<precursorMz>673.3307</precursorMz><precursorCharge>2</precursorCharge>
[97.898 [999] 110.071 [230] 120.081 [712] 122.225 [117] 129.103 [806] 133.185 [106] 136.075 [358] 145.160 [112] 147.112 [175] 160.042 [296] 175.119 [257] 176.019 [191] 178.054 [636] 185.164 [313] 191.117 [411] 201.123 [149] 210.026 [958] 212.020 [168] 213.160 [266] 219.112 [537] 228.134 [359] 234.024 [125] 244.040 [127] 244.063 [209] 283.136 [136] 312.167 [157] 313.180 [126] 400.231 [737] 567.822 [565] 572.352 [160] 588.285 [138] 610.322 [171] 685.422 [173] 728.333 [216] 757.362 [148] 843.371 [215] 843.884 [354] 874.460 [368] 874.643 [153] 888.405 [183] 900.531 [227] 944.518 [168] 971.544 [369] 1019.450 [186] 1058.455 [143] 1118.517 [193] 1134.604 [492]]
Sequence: VQVMYDKYSGR
P(correct): 0.90
Molecular formula: C59H92N16O18S
Calculated mass: 1344.6496 Da
Precursor mass error: -2.1 ppm
Bond coverage: 5 of 10
Observed mass: 1344.647 Da
Annotation:
* 228.134 = b2+
* 136.075 = imm(Y)
* 175.119 = y1+
* 1118.517 = y9+
* 1019.450 = y8+
* 888.405 = y7+
* 610.322 = y5+

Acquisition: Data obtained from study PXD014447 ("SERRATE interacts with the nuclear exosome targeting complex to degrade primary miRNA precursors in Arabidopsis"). Origin (species): Arabidopsis thaliana. Protease for the digest: trypsin. The data come from Q Exactive.